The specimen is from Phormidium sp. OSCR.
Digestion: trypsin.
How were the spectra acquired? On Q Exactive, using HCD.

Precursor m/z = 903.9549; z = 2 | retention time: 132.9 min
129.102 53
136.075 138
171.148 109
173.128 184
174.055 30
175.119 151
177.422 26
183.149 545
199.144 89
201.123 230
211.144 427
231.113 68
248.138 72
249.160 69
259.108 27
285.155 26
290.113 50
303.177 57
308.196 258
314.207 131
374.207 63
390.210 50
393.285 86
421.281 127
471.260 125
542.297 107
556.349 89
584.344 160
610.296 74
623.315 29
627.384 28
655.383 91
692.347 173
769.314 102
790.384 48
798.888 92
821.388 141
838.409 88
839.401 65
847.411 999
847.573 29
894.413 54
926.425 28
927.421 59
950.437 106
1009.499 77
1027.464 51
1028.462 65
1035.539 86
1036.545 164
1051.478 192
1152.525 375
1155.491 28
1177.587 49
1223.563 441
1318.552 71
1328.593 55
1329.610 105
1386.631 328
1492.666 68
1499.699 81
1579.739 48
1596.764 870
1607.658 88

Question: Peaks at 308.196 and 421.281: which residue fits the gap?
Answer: With a residue mass of 113.084, leucine or isoleucine (L/I) matches the gap of 113.085.

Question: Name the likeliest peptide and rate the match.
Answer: LPPLYATTEEGANFQR
Confidence: 99%

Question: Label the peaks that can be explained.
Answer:
imm. Y	136.075
y1	175.119
a2	183.149
b2	211.144
y2	303.177
b3	308.196
internal-PLY	374.207
a4	393.285
b4	421.281
internal-PPLY	471.260
internal-PPLYA	542.297
a5	556.349
b5	584.344
a6	627.384
b6	655.383
y6	692.347
y14²⁺	798.888
y7	821.388
y15-H2O²⁺	838.409
y15²⁺	847.411
y8	950.437
y9	1051.478
y10	1152.525
y11	1223.563
y12	1386.631
y13	1499.699
y14-NH3	1579.739
y14	1596.764

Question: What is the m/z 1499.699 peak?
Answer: The ion y13 accounts for m/z 1499.699: the last 13 residues (LYATTEEGANFQR), charge 1+.

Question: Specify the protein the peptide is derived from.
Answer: Competence protein ComFB (NIES30_01580, A0A1U7JAM8, Phormidium tenue), residues 102 to 117.

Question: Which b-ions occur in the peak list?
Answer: b2, b3, b4, b5 and b6.